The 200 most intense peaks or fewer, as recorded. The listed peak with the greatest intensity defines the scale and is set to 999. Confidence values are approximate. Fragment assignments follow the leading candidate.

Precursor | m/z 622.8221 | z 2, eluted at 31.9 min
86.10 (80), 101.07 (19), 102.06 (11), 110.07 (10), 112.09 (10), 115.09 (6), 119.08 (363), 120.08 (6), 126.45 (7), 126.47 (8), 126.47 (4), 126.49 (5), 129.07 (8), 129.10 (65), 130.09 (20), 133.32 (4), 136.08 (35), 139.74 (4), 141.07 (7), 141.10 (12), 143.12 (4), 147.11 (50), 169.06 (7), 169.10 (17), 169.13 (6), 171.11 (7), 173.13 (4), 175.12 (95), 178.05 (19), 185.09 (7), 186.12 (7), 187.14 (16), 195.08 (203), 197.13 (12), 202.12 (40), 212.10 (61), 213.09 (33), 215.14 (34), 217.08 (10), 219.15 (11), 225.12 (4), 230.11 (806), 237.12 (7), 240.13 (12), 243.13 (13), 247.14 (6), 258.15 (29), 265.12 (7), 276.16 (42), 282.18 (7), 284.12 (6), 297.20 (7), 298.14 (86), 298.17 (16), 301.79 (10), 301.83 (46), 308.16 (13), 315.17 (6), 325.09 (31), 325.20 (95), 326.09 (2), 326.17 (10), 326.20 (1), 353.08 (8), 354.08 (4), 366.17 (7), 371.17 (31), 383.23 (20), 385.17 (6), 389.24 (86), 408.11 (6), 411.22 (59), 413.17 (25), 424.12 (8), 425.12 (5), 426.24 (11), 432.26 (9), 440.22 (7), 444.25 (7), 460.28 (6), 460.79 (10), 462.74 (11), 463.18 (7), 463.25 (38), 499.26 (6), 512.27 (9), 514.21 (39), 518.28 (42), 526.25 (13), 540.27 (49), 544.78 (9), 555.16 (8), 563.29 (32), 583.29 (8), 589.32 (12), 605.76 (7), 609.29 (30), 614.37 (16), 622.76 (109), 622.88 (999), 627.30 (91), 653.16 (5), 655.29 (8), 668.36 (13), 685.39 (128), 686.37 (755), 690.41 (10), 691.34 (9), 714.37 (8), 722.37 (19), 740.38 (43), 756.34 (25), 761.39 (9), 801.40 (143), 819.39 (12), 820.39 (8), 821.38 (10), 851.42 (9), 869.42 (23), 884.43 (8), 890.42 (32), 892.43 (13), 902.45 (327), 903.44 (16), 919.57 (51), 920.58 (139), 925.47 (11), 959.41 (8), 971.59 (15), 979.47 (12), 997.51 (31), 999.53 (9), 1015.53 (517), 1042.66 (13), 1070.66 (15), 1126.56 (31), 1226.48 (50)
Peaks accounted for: 230.11 (b2), 686.37 (y6), 1015.53 (y9), 902.45 (y8), 801.40 (y7), 389.24 (y3), 298.14 (internal-PAE), 86.10 (imm L/I), 129.10 (y1-H2O), 212.10 (b2-H2O), 411.22 (internal-PAEI), 147.11 (y1), 540.27 (internal-PAEIE), 276.16 (y2), 518.28 (y4), 202.12 (a2), 215.14 (internal-LT), 213.09 (b2-NH3), 563.29 (y10-H2O++), 1126.56 (y10-NH3), 258.15 (y2-H2O), 413.17 (internal-DPAE), 130.09 (y1-NH3), 101.07 (imm Q), 169.10 (internal-PA), 187.14 (internal-LT-CO), 668.36 (y6-H2O), 243.13 (internal-EI), 141.10 (internal-PA-CO), 589.32 (y5), 197.13 (internal-LT-H2O), 102.06 (imm E), 426.24 (b4-H2O), 217.08 (internal-TD), 884.43 (y8-H2O), 444.25 (b4), 284.12 (internal-DPA), 499.26 (y9-H2O++), 225.12 (internal-EI-H2O)
First choice: TQLTDPAEIEK - high, 99%
Modifications: none
Formula: C53H89N13O21
Theoretical neutral mass: 1243.6296 Da
Precursor error: +0.0 ppm
Intensity explained: 51%
Bonds covered: 9 of 10
Protein: Fe2OG dioxygenase domain-containing protein (SMACR_02180, A0A8S8ZYS7)
Protein positions: 99-109
Termini: one end was not made by the enzyme
Order not shown by the fragments: T1-Q2

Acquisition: Source species: Sordaria macrospora. Proteolysis was carried out with trypsin.